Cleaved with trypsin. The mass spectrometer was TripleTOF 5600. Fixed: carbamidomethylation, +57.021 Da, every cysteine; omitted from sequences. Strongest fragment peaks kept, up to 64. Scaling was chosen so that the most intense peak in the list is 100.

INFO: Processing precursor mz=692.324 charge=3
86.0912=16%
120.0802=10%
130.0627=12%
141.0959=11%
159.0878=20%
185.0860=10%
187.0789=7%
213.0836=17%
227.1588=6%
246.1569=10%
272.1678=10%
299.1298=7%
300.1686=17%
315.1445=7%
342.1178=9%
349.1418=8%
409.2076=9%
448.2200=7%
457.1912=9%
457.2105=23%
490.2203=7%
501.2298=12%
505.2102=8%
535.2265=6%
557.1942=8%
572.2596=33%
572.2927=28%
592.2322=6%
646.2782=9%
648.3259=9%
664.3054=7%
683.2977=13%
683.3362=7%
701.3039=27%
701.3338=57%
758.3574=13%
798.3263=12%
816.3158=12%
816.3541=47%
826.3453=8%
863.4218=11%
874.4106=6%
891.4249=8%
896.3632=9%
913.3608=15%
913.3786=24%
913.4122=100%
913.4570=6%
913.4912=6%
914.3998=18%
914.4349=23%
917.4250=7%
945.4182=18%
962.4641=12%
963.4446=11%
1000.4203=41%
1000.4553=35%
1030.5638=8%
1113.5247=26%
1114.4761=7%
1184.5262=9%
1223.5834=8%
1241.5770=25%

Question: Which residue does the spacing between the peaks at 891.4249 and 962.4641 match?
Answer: The gap is 71.0392, which matches alanine (A), residue mass 71.0371.

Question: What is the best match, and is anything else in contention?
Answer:
- LWSNFWGALSPDEYYAR (firm, 99%)

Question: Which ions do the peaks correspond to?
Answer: y2 at 246.16, y4 at 572.29, y5 at 701.33, y6 at 816.35, y7 at 913.41, y7 2+ at 457.21, y8 at 1000.42, y9 at 1113.52, y11 at 1241.58, b2 at 300.17, b5 at 648.33, b7 at 891.42, b8 at 962.46, y6-H2O at 798.33, y7-NH3 at 896.36, y11-H2O at 1223.58, b7-NH3 at 874.41, b8-NH3 at 945.42, a7 at 863.42, F immonium at 120.08

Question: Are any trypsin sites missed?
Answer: Missed sites: 0.

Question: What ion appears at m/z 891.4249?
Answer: m/z 891.4249, ion b7, the first 7 residues (LWSNFWG), charge 1+.